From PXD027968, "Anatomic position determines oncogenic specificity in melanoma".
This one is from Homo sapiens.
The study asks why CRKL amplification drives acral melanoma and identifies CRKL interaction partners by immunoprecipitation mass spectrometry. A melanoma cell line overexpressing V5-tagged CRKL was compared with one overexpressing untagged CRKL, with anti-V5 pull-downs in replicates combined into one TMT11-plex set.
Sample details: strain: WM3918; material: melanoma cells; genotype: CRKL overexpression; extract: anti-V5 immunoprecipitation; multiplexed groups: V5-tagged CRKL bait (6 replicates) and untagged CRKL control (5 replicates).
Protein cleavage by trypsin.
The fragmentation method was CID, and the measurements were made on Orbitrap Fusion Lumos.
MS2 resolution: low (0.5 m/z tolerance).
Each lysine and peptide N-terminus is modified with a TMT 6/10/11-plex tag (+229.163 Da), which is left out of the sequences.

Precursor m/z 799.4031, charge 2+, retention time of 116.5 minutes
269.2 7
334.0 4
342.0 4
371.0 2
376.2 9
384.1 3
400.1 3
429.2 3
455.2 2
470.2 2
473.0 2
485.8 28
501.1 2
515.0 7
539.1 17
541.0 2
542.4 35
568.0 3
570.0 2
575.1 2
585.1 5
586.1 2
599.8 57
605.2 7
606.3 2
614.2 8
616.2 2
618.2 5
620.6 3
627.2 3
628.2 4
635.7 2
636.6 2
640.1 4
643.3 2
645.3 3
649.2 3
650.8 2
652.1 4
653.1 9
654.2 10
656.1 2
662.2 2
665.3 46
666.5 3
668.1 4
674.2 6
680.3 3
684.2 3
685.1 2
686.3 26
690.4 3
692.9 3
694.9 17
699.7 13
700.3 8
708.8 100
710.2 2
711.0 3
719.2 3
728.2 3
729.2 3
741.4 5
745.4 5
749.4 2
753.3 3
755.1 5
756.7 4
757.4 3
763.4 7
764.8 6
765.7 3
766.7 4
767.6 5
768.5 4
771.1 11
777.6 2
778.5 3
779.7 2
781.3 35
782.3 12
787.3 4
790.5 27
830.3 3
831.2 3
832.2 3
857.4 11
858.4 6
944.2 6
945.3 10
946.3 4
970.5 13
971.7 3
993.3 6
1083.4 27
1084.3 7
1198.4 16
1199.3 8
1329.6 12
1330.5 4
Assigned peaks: b8 1083.4, precursor-18^2 790.5, b9 1198.4, b7 970.5, b10 1329.6, b6 857.4, b9+i 1199.3, b4 614.2, b8+i 1084.3, y2 269.2, y4 515.0, b6+i 858.4, b10+i 1330.5, y5 628.2, b5 729.2, y3 400.1, b3 501.1
Match: GVDLDQLLDMSY (probable, 90%)
Modified residues: only the fixed ones | Chemical formula: C67[13C]4H113N14[15N]O24S | Monoisotopic mass: 1596.7908 Da | Precursor mass error: +0.5 ppm | Backbone bonds with an ion: 8 of 11 | Protein's organism: Homo sapiens | Order taken from the database: G1-D3, S11-Y12